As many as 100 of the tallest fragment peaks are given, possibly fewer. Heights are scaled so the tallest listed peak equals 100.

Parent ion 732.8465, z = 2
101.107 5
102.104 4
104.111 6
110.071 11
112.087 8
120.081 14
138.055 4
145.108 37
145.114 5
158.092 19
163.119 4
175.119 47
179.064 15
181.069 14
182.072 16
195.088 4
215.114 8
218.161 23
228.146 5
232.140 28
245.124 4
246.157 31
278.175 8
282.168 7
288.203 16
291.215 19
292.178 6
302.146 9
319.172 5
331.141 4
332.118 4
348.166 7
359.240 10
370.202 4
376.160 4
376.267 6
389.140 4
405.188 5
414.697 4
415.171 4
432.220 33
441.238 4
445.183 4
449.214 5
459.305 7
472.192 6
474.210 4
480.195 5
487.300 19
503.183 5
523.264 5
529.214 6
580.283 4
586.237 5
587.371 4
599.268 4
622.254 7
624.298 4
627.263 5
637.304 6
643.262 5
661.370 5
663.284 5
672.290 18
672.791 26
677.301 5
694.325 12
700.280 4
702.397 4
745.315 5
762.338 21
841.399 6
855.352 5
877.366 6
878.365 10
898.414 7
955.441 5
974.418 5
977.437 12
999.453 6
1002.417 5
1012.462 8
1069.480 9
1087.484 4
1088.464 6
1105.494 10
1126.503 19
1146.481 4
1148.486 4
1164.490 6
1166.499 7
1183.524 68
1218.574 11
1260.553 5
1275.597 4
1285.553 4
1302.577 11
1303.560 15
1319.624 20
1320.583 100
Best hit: (itraq4)-HGGGGGGFGGGGFGSR - confident, 99%
Explained intensity: 32%; Order not fixed by the main ion series: G14-S15
Annotated peaks: {"110.071": "imm H", "112.087": "imm R-NH3", "120.081": "imm F", "145.108": "intact tag", "158.092": "y1-NH3", "175.119": "y1", "245.124": "y2-NH3", "282.168": "b1", "302.146": "y3-NH3", "319.172": "y3", "414.697": "b9^2+", "449.214": "y4-NH3", "523.264": "y5", "580.283": "y6", "624.298": "b7", "637.304": "y7", "677.301": "y8-NH3", "694.325": "y8", "841.399": "y9", "898.414": "y10", "955.441": "y11", "999.453": "b12", "1012.462": "y12", "1069.480": "y13", "1126.503": "y14", "1166.499": "y15-NH3", "1183.524": "y15"}

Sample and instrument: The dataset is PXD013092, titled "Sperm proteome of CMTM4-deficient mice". This one is from Mus musculus. The sample: material: sperm; itraq mix: Cmtm4 knockout and wild type. Protease for the digest: trypsin. Which instrument? Q Exactive.